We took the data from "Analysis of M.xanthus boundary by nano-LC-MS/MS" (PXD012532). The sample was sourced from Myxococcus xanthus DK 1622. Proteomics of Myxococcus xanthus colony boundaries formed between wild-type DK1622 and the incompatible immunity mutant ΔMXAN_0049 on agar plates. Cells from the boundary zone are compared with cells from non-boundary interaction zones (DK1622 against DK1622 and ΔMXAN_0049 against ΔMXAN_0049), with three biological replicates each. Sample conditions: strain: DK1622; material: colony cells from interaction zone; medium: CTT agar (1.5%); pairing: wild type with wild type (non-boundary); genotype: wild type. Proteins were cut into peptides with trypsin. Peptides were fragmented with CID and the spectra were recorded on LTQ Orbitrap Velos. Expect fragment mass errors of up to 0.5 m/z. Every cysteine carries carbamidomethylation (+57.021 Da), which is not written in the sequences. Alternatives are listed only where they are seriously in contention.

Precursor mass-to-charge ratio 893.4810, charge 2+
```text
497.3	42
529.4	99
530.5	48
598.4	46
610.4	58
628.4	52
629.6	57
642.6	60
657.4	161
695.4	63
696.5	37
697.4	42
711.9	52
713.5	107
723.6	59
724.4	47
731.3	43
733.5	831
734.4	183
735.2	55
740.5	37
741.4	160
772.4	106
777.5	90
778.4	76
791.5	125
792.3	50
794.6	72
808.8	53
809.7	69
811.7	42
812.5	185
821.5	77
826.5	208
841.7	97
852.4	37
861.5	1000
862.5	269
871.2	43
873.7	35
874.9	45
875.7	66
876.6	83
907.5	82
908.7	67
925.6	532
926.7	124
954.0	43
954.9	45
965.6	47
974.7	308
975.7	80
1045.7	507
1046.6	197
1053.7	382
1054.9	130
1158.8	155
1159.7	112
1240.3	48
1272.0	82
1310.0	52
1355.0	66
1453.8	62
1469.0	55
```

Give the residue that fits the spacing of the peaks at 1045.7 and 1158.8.
The observed gap, 113.1, agrees with the residue mass of leucine or isoleucine (L/I), 113.1.

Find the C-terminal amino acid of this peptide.
Tryptophan (W)

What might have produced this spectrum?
{"VDGQDLLALKPGFNIW": 0.99}

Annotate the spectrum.
733.5,y6
861.5,y7
974.7,y8
1045.7,y9
1158.8,y10
1272.0,y11
628.4,b6
741.4,b7
812.5,b8
925.6,b9
1053.7,b10
1469.0,b14
791.5,b15++
777.5,y14-H2O++
497.3,b5-H2O
610.4,b6-H2O
794.6,b8-H2O
907.5,b9-H2O
713.5,a7
734.4,y6 iso1
862.5,y7 iso1
926.7,b9 iso1
975.7,y8 iso1
1046.6,y9 iso1
1054.9,b10 iso1
1159.7,y10 iso1

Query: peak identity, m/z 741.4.
m/z 741.4 is labelled b7, which refers to the first 7 residues (VDGQDLL), charge 1+.